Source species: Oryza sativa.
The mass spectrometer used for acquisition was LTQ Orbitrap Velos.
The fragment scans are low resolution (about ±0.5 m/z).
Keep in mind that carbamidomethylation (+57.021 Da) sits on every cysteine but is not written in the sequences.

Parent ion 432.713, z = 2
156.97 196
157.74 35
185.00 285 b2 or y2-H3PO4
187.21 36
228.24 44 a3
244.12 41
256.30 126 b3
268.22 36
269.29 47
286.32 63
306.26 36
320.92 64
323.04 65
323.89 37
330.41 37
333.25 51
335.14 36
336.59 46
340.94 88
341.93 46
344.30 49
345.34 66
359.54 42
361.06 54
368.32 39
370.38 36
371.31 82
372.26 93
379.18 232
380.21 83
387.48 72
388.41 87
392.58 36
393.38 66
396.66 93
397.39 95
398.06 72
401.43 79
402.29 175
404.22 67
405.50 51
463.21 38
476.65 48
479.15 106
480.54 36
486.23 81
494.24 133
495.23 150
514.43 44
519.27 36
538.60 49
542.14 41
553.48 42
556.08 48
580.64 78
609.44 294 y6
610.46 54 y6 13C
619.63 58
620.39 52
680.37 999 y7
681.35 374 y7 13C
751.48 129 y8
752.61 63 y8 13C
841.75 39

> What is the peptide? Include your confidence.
{"LAAAAALPS(ph)": "85%"}

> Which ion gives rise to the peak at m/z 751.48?
The peak at m/z 751.48 is y8: the last 8 residues (AAAAALPS), charge 1+.

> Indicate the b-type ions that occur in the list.
b3.

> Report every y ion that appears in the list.
y6, y7 and y8.

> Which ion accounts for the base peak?
The ion at m/z 680.37 is y7, corresponding to the last 7 residues (AAAALPS), charge 1+.